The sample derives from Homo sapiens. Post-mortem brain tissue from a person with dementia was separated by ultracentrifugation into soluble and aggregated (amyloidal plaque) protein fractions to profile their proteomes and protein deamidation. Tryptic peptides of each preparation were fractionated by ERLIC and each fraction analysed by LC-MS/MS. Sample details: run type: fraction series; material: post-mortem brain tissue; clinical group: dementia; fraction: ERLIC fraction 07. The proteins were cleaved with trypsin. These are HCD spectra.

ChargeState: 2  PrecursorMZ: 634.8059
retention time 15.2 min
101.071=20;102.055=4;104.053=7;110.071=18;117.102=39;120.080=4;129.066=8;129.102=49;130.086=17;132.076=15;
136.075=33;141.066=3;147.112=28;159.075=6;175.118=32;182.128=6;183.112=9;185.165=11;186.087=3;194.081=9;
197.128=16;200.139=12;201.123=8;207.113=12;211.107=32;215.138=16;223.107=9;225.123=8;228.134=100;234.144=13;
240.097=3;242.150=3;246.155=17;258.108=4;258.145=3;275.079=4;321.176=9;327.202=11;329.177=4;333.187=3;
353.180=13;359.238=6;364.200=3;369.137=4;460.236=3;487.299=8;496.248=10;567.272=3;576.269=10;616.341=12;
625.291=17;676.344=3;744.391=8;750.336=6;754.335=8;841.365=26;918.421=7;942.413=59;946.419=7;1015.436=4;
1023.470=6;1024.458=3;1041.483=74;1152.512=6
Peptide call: VQVTSQ[Deamidated]EYSAR
Estimated confidence: probable, 90%
Alternatives: none in contention
Modified residues: deamidation on Q6
Formula: C53H85N15O21
Precursor mass error: -5.7 ppm
Bonds covered: 9 of 10
Protein match: Contactin-1 (CNTN1, Q12860)
Protein positions: 857-867
Species: Homo sapiens
Order taken from the database: V1-Q2
Interpreted peaks:
101.071=20 immonium Q;102.055=4 immonium E;104.053=7 unknown;110.071=18 unknown;117.102=39 unknown;120.080=4 unknown;129.066=8 unknown;129.102=49 unknown;130.086=17 unknown;132.076=15 unknown;
136.075=33 immonium Y;141.066=3 internal-SA-H2O;147.112=28 unknown;159.075=6 internal-SA;175.118=32 y1;182.128=6 unknown;183.112=9 internal-VT-H2O;185.165=11 unknown;186.087=3 unknown;194.081=9 unknown;
197.128=16 unknown;200.139=12 a2;201.123=8 internal-VT;207.113=12 unknown;211.107=32 b2-NH3;215.138=16 unknown;223.107=9 unknown;225.123=8 unknown;228.134=100 b2;234.144=13 unknown;
240.097=3 unknown;242.150=3 unknown;246.155=17 y2;258.108=4 unknown;258.145=3 unknown;275.079=4 unknown;321.176=9 unknown;327.202=11 b3;329.177=4 unknown;333.187=3 y3;
353.180=13 unknown;359.238=6 unknown;364.200=3 unknown;369.137=4 unknown;460.236=3 unknown;487.299=8 unknown;496.248=10 y4;567.272=3 unknown;576.269=10 y10-H2O²⁺;616.341=12 unknown;
625.291=17 y5;676.344=3 unknown;744.391=8 unknown;750.336=6 unknown;754.335=8 y6;841.365=26 y7;918.421=7 b8-H2O;942.413=59 y8;946.419=7 unknown;1015.436=4 unknown;
1023.470=6 unknown;1024.458=3 y9-NH3;1041.483=74 y9;1152.512=6 y10-NH3